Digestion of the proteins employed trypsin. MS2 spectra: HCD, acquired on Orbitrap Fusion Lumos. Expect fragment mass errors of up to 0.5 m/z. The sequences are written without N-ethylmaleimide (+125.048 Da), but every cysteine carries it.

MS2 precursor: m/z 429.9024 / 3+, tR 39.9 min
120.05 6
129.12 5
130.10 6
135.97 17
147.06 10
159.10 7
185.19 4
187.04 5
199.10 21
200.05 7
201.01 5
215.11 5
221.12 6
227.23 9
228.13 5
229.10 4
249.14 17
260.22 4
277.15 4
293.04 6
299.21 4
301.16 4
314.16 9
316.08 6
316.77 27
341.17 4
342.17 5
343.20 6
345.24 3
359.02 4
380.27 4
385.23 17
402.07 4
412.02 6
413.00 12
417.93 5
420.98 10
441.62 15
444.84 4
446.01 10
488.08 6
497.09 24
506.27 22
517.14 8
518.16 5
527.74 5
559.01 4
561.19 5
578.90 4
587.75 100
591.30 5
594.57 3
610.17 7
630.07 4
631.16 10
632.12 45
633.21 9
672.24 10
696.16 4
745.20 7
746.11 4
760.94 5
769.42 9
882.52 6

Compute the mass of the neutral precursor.
1286.685 Da, the result of (m/z minus 1.00728) times 3.

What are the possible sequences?
LYEIHADSVIK 99%

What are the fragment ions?
135.97 = imm Y | 147.06 = y1 | 249.14 = a2 | 277.15 = b2 | 316.77 = y6(2+) | 341.17 = y3-H2O | 359.02 = y3 | 385.23 = y7(2+) | 441.62 = y8(2+) | 446.01 = y4 | 506.27 = y9(2+) | 561.19 = y5 | 587.75 = y10(2+) | 632.12 = y6 | 633.21 = y6+i | 769.42 = y7 | 882.52 = y8